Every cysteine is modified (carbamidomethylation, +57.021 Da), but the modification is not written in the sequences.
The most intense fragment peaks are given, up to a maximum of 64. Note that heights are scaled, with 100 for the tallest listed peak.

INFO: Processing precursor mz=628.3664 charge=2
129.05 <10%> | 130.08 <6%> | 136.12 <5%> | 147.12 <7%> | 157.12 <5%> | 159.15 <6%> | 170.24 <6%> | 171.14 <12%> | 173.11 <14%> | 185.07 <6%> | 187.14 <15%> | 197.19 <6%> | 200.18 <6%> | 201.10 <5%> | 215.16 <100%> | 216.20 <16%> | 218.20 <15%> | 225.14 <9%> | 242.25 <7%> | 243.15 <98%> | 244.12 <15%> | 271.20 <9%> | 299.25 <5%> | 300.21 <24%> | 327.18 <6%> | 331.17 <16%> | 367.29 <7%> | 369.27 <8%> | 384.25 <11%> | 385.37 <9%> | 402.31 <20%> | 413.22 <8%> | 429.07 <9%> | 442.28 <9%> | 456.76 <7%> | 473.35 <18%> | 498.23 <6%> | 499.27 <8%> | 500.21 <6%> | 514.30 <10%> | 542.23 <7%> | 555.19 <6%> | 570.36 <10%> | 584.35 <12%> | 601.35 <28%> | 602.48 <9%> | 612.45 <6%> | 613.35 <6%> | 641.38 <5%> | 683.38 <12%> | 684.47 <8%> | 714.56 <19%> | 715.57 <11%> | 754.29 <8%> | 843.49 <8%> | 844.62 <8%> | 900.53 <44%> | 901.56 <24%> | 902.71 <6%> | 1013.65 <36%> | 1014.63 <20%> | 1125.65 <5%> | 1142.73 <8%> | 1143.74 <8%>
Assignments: 147.12 = y1; 218.20 = y2; 331.17 = y3; 402.31 = y4; 473.35 = y5; 601.35 = y6; 714.56 = y7; 843.49 = y8; 900.53 = y9; 1013.65 = y10; 1142.73 = y11; 243.15 = b2; 413.22 = b4; 542.23 = b5; 129.05 = y1-H2O; 200.18 = y2-H2O; 384.25 = y4-H2O; 584.35 = y6-NH3; 1125.65 = y11-NH3; 225.14 = b2-H2O; 215.16 = a2; 514.30 = a5; 602.48 = y6 13C; 715.57 = y7 13C; 901.56 = y9 13C; 1014.63 = y10 13C
Match: IELGEIQAALAK
Est. probability: 99%
Modified residues: none; Theoretical neutral mass: 1254.7184 Da; Share of listed intensity explained: 64%; Bond coverage: 11 of 11; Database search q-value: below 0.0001; Species: Mycolicibacterium smegmatis

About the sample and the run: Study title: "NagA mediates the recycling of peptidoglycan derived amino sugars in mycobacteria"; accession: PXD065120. Organism(s): Mycolicibacterium smegmatis. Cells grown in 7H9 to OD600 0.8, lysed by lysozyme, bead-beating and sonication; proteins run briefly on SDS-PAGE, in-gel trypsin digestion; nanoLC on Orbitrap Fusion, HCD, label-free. Experimental condition: material: whole cells; medium: Middlebrook 7H9; time: mid-exponential phase (OD600 0.8); genotype: wild type. Digestion: trypsin. Analysis was carried out on Orbitrap Fusion. Expect fragment mass errors of up to 0.5 m/z.